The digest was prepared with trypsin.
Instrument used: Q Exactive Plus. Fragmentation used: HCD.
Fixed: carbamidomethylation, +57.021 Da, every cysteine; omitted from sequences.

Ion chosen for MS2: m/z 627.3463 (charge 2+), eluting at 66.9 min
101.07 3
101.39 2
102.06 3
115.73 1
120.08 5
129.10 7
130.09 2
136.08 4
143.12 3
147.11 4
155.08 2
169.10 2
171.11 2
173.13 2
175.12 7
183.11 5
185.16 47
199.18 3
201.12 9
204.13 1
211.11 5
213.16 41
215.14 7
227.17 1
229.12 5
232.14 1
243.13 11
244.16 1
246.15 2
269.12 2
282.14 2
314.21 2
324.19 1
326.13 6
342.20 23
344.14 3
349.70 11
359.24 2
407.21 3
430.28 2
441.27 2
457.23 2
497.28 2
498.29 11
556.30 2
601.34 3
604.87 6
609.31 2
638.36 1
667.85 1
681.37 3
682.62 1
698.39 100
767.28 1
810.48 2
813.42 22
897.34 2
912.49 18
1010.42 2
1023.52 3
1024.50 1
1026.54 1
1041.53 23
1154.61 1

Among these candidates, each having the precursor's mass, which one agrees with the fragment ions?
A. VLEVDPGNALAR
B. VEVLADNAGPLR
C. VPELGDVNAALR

VLEVDPGNALAR (A). Matching b and y ions: 16 for A, 6 for B and 4 for C.

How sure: near certain
Annotation:
175.12	y(1)
246.15	y(2)
359.24	y(3)
430.28	y(4)
601.34	y(6)
698.39	y(7)
349.70	y(7)++
813.42	y(8)
407.21	y(8)++
912.49	y(9)
1041.53	y(10)
1154.61	y(11)
213.16	b(2)
342.20	b(3)
441.27	b(4)
556.30	b(5)
681.37	y(7)-NH3
1023.52	y(10)-H2O
1024.50	y(10)-NH3
324.19	b(3)-H2O
185.16	a(2)
314.21	a(3)
155.08	int. PG
201.12	int. EV-CO
211.11	int. EV-H2O
215.14	int. LE-CO
229.12	int. EV
243.13	int. LE
269.12	int. PGN
326.13	int. EVD-H2O
344.14	int. EVD
457.23	int. LEVD
102.06	immonium E